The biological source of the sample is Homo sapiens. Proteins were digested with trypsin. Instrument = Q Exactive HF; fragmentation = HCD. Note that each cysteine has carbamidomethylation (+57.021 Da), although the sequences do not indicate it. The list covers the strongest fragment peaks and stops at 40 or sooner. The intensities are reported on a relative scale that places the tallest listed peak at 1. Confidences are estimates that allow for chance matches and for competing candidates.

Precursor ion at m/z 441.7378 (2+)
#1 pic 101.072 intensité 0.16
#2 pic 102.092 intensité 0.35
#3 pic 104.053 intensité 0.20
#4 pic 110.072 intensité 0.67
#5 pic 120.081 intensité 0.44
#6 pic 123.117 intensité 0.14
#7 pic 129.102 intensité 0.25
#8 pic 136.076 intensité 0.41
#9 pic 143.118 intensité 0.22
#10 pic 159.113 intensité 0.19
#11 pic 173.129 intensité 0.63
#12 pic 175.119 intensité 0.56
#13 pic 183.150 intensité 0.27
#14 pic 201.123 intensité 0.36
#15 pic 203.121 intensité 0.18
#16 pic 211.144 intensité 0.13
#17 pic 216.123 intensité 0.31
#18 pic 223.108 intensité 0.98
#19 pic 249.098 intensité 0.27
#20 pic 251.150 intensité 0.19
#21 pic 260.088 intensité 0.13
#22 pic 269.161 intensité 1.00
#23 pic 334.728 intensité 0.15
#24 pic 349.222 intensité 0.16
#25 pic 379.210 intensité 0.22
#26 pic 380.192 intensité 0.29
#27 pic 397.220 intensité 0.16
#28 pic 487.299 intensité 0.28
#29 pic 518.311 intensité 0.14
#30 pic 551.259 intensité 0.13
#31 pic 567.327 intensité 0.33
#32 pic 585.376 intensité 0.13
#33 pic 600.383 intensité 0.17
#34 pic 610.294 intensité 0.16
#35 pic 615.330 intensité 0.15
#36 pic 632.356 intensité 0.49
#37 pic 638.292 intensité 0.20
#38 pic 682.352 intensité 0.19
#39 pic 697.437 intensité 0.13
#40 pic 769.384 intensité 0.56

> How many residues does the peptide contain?
Residues: 8.

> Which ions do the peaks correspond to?
269.161 → y2 +HL
397.220 → y3 +Q
567.327 → y5 +GI
682.352 → y6 +D
769.384 → y7 +S
201.123 → b2 +IS
251.150 → y2-H2O
379.210 → y3-H2O
380.192 → y3-NH3
173.129 → a2
260.088 → int(SDG)
101.072 → immonium Q
110.072 → immonium H

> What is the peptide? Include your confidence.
{"ISDGIQHL": "99%"}

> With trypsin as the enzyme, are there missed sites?
Zero missed sites.